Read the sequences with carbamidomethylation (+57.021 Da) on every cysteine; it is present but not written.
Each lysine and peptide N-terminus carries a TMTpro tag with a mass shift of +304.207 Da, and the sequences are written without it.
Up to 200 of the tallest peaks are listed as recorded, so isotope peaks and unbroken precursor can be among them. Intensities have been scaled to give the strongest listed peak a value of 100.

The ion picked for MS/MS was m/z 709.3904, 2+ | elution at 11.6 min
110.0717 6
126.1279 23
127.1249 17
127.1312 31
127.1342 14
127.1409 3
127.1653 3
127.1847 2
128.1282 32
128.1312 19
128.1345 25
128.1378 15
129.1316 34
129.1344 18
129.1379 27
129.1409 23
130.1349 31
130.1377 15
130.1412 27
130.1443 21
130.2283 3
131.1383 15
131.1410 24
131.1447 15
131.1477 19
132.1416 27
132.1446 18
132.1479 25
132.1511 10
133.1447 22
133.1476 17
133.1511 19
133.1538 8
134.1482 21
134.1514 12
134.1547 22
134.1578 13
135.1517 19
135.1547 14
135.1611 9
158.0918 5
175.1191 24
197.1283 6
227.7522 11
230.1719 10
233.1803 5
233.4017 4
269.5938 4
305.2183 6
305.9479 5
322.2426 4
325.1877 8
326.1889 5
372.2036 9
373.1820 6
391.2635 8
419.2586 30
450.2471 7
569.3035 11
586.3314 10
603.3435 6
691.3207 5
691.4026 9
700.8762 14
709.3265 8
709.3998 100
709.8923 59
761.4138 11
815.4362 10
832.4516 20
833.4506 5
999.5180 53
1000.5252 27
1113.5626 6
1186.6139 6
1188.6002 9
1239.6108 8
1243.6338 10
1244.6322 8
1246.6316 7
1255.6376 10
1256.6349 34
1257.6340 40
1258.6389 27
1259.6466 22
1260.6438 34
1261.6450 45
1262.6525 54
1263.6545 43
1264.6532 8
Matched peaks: 175.12 y1 +R, 586.33 y5, 815.44 y8 +SAA, 999.52 y10 +PS, 419.26 b1 +N, 603.34 b3 +PS, 761.41 b5 +SA, 832.45 b6 +A, 158.09 y1-NH3, 372.20 y3-H2O, 373.18 y3-NH3, 569.30 y5-NH3, 391.26 a1, 700.88 p-NH3++, 325.19 int PVQ, 126.13 reporter ion, 127.12 reporter ion, 127.13 reporter ion, 127.13 reporter ion, 128.13 reporter ion, 128.13 reporter ion, 128.13 reporter ion, 128.14 reporter ion, 129.13 reporter ion, 129.13 reporter ion, 129.14 reporter ion, 129.14 reporter ion, 130.13 reporter ion, 130.14 reporter ion, 130.14 reporter ion, 130.14 reporter ion, 131.14 reporter ion, 131.14 reporter ion, 131.14 reporter ion, 131.15 reporter ion, 132.14 reporter ion, 132.14 reporter ion, 132.15 reporter ion, 132.15 reporter ion, 133.14 reporter ion, 133.15 reporter ion, 133.15 reporter ion, 133.15 reporter ion, 134.15 reporter ion, 134.15 reporter ion, 134.15 reporter ion, 134.16 reporter ion, 135.15 reporter ion, 135.15 reporter ion, 135.16 reporter ion, 833.45 b6 isotope, 1000.53 y10 isotope
Potential peptides:
  NPSSAAPVQSR (confident)
Modifications: only the fixed ones; Explained intensity: 60%; Bonds covered: 5 of 10; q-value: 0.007; Protein match: Protein transport protein Sec16A (SEC16A, O15027); Observed mass: 1416.766 Da

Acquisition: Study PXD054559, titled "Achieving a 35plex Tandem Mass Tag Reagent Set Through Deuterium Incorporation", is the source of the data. Source organism: Homo sapiens. Enzyme: trypsin. The peptide ions were fragmented by HCD.